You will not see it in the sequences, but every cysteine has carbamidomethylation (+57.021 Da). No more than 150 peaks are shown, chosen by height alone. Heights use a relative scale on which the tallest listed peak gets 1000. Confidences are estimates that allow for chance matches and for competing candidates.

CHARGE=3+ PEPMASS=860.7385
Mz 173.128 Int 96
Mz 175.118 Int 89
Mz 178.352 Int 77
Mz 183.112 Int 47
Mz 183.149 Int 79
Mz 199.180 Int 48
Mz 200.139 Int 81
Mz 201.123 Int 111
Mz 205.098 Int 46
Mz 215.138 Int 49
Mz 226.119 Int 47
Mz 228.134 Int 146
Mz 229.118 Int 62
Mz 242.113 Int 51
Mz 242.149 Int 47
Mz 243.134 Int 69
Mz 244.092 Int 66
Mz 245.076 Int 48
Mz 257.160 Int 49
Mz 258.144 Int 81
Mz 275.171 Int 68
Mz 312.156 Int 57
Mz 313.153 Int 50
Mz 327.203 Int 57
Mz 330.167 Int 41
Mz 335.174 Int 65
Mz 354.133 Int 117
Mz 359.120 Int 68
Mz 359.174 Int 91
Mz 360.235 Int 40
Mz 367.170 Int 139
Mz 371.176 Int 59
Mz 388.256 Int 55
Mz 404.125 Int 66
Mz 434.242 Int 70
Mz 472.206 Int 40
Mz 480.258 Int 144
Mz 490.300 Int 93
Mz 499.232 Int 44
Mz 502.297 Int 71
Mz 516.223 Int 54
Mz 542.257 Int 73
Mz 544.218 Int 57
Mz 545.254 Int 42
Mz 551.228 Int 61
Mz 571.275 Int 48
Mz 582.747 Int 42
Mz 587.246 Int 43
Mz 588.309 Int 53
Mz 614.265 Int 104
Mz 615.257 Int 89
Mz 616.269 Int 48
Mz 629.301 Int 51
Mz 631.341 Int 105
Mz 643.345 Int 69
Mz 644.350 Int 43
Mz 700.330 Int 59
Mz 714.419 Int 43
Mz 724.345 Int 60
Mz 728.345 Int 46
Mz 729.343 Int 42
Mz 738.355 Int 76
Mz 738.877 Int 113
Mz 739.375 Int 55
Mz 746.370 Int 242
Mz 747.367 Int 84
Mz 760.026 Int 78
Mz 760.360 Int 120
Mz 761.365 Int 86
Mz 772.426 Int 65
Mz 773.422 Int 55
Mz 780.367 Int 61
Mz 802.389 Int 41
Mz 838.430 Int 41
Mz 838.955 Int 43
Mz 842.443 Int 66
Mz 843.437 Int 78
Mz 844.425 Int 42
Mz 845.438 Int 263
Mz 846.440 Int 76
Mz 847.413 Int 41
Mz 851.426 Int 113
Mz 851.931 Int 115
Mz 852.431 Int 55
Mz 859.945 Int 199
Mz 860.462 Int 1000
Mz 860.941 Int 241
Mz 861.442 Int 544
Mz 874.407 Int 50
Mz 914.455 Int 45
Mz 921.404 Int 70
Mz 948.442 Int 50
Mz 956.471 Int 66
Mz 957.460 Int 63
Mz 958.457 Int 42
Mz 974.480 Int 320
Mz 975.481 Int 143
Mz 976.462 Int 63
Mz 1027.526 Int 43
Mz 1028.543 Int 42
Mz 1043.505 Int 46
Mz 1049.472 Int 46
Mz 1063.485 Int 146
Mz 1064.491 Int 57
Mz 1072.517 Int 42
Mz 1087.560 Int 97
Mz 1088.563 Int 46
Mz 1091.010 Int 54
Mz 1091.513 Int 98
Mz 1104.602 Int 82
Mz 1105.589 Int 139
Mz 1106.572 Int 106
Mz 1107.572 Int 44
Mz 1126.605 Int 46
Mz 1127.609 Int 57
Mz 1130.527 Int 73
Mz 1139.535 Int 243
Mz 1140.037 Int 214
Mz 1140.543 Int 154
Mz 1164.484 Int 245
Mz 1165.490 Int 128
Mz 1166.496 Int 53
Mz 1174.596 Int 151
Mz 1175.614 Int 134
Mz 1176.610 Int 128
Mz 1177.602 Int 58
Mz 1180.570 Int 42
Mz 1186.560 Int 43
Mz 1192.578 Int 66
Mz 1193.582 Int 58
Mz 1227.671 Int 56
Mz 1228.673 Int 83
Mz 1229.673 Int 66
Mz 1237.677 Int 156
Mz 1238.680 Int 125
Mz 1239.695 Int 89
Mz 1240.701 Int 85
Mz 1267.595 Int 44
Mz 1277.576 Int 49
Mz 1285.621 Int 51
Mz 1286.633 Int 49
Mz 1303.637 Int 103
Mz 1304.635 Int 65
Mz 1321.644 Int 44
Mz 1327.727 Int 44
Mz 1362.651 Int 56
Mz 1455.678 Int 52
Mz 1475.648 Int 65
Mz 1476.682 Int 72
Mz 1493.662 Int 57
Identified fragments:
y2 275.171
y3 388.256
y4 502.297
y5 631.341
y6 746.370
y7 845.438
y8 974.480
y9 1087.560
y10 1174.596
y11 1303.637
b4 551.228
b7 921.404
b9 1049.472
b10 1164.484
b10^2+ 582.747
b11 1277.576
b13 1493.662
y2-H2O 257.160
y2-NH3 258.144
y8-H2O 956.471
y8-NH3 957.460
y11-H2O 1285.621
b9-H2O^2+ 516.223
b13-H2O 1475.648
internal GAD 244.092
internal IES-H2O 312.156
internal IES 330.167
internal DEN 359.120
internal CPL 371.176
internal CGAD 404.125
internal DENL 472.206
internal PLCGA 499.232
internal PLCGAD 614.265
y6 isotope 747.367
y7 isotope 846.440
y8-NH3 isotope 958.457
y8 isotope 975.481
y9 isotope 1088.563
b10 isotope 1165.490
b10 2nd isotope 1166.496
y11-H2O isotope 1286.633
y11 isotope 1304.635
Best hit: FKDCPLCGADIESIEVDENLQK (0.99)
PTMs: only the fixed ones | Formula: C109H174N28O40S2 | Precursor mass error: +2.1 ppm | Explained intensity: 28% | Bond coverage: 14 of 21 | Residues the ladder does not order: F1-C4, P5-C7, G8-A9, Q21-K22

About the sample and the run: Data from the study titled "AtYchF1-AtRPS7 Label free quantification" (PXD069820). Taxonomy: Arabidopsis thaliana. Recorded for this sample: material: whole seedlings; time: 11 days old. Proteolytic enzyme: trypsin. The fragmentation method was HCD, and the measurements were made on Orbitrap Fusion Lumos.